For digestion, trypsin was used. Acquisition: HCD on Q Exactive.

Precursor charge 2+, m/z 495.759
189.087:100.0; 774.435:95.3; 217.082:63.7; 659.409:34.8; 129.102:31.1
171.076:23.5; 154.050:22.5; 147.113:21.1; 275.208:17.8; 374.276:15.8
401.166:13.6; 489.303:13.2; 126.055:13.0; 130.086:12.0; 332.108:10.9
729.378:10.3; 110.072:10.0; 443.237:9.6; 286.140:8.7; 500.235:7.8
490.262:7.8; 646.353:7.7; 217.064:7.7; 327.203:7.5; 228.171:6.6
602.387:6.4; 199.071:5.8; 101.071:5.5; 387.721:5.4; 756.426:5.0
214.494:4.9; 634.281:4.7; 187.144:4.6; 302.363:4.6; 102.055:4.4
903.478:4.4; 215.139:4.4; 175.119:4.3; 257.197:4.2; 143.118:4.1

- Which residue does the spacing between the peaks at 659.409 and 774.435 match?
  The gap is 115.026, which matches aspartate (D), residue mass 115.027.

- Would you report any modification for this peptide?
  No modifications to list.

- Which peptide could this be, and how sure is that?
  SEDGLDVKK (prob. 99%)

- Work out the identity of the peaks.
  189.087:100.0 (a2); 774.435:95.3 (y7); 217.082:63.7 (b2); 659.409:34.8 (y6); 129.102:31.1 (y1-H2O)
171.076:23.5 (?); 154.050:22.5 (?); 147.113:21.1 (y1); 275.208:17.8 (y2); 374.276:15.8 (y3)
401.166:13.6 (int(DGLD)); 489.303:13.2 (y4); 126.055:13.0 (?); 130.086:12.0 (y1-NH3); 332.108:10.9 (b3)
729.378:10.3 (?); 110.072:10.0 (?); 443.237:9.6 (y8-H2O++); 286.140:8.7 (int(DGL)); 500.235:7.8 (?)
490.262:7.8 (?); 646.353:7.7 (?); 217.064:7.7 (?); 327.203:7.5 (?); 228.171:6.6 (int(VK))
602.387:6.4 (y5); 199.071:5.8 (b2-H2O); 101.071:5.5 (?); 387.721:5.4 (y7++); 756.426:5.0 (y7-H2O)
214.494:4.9 (?); 634.281:4.7 (?); 187.144:4.6 (?); 302.363:4.6 (?); 102.055:4.4 (immonium E)
903.478:4.4 (y8); 215.139:4.4 (?); 175.119:4.3 (?); 257.197:4.2 (y2-H2O); 143.118:4.1 (?)